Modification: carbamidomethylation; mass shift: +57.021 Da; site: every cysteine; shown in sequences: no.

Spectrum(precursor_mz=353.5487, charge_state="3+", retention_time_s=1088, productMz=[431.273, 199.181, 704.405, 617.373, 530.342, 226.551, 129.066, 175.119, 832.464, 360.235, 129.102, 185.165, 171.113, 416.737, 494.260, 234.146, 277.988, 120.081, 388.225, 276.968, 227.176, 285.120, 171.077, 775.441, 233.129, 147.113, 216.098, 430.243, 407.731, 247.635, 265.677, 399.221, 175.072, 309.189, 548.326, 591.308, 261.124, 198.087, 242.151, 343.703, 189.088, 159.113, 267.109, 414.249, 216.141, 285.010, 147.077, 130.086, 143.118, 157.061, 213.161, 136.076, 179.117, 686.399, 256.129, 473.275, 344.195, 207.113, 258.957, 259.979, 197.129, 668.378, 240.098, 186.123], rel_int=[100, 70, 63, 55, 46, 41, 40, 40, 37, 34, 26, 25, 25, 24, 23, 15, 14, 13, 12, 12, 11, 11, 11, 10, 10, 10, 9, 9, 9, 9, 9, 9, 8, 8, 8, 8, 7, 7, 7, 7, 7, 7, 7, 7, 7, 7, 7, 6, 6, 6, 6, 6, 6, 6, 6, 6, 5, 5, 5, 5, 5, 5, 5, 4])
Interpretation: ILGASSVAGKR - 98%
Modifications: none
Precursor error: -0.1 ppm
Matched intensity: 66%
Stretches of unproven order: G9-K10
Identified fragments: int(GA) 129.07, int(LG-CO) 143.12, int(SS-CO) 147.08, int(SS-H2O) 157.06, int(LG) 171.11, int(SS) 175.07, y1 175.12, int(GK) 186.12, int(GAS-H2O) 198.09, a2 199.18, int(GAS) 216.10, y4++ 216.14, b2 227.18, int(LGA) 242.15, y5++ 265.68, y6++ 309.19, y7-H2O++ 343.70, y7-NH3++ 344.20, y3 360.24, y8++ 388.23, y9-H2O++ 407.73, y4-NH3 414.25, y9++ 416.74, y4 431.27, y10++ 473.28, y5 530.34, y6 617.37, y7-H2O 686.40, y7 704.41, y8 775.44, y9 832.46

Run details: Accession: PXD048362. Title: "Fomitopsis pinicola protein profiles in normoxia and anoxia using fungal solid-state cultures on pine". The material is from Fomitopsis pinicola. Digested with trypsin. Mass spectrometer: Orbitrap Exploris 480.